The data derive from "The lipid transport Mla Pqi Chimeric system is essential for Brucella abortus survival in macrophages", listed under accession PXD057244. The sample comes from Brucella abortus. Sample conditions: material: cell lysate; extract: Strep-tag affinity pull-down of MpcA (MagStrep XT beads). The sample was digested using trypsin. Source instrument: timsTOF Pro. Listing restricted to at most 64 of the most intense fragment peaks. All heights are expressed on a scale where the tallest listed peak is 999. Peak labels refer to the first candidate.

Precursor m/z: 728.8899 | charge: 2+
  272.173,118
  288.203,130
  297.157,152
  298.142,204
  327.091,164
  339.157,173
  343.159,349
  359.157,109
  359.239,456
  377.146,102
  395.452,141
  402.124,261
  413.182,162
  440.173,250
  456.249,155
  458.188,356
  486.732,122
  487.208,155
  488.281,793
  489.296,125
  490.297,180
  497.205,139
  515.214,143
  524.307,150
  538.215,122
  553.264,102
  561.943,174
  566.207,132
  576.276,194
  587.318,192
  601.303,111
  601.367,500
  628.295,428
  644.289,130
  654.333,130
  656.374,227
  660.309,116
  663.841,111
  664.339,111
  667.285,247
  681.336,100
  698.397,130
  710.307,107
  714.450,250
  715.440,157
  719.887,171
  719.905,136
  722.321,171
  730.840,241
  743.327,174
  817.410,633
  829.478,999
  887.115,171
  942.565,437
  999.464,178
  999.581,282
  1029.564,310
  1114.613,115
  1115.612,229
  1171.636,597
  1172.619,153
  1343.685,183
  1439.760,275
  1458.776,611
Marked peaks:
y2 288.20
y3 359.24
y4 488.28
y5 601.37
y6 714.45
y7 829.48
y8 942.57
y9 999.58
y10 1114.61
y11 1171.64
y13 1343.69
b4 343.16
b5 458.19
b6 515.21
b7 628.30
b8 743.33
y13-NH3²⁺ 663.84
b5-H2O 440.17
b6-H2O 497.21
parent-H2O²⁺ 719.89
y13-NH3²⁺ 13C 664.34
Match: LGDGN(deam)GLDIIEAIR
Conf.: 99%
Molecular formula: C62H105N17O23; Calculated monoisotopic mass: 1455.7569 Da; Explained intensity: 47%; Source protein: DNA-binding response regulator (BruAb1_0134, Q57FN7); Organism: Brucella abortus; Measured neutral mass: 1455.765 Da; Order taken from the database: G2-D3, I13-R14